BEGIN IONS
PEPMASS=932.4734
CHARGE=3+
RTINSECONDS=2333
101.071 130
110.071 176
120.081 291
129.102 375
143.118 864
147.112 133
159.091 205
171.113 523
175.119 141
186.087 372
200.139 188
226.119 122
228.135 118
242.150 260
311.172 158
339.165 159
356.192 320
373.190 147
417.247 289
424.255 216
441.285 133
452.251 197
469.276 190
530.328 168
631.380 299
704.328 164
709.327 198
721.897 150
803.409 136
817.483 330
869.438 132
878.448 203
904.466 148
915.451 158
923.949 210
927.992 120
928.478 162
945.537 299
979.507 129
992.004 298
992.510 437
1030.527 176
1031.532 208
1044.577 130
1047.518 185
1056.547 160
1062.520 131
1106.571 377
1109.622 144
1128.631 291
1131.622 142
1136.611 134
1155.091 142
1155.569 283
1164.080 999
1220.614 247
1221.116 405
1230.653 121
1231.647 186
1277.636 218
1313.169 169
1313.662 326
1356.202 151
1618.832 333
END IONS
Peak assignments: {"y1": 147.112, "y4": 417.247, "y5": 530.328, "y6": 631.380, "y8": 817.483, "y9": 945.537, "y10": 1131.622, "y14": 1618.832, "y15^2+": 878.448, "y16^2+": 927.992, "y18^2+": 992.004, "y20^2+": 1106.571, "y21^2+": 1164.080, "y22^2+": 1220.614, "y23^2+": 1277.636, "y24^2+": 1313.169, "b2": 171.113, "b3": 242.150, "b4": 356.192, "b5": 469.276, "y1-H2O": 129.102, "y15-H2O^2+": 869.438, "y19-NH3^2+": 1047.518, "y21-H2O^2+": 1155.091, "y21-NH3^2+": 1155.569, "b4-NH3": 339.165, "b5-NH3": 452.251, "a2": 143.118, "a5": 441.285, "AN internal": 186.087, "NI-CO internal": 200.139, "NI internal": 228.135, "imm Q": 101.071, "imm H": 110.071, "imm F": 120.081, "imm W": 159.091, "y18^2+ isotope": 992.510, "y22^2+ isotope": 1221.116, "y24^2+ isotope": 1313.662}
Best match: GIANIDTQGAVHPDQFWQSVTLGNVK (prob. 0.99)
Calculated monoisotopic mass: 2794.4038 Da | Mass error: -2.0 ppm | Intensity explained: 73% | Backbone bonds with an ion: 16 of 25 | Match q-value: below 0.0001 | Source protein: Pre-heme d1 synthase (Amuc_0791, B2UQ90) | Protein positions: 305-330 | Taxon: Akkermansia muciniphila | Stretches of unproven order: G1-I2, T7-Q8, G9-A10, P13-F16, S19-V20, G23-V25

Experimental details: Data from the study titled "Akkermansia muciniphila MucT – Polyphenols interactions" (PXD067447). The sample analysed here came from Akkermansia muciniphila ATCC BAA-835. Sample details: strain: MucT (ATCC BAA-835); material: cells; medium: basal medium; treatment: vehicle control; time: 21 h. Proteins were subjected to digestion with trypsin. The fragmentation method was HCD, and the measurements were made on Orbitrap Exploris 480.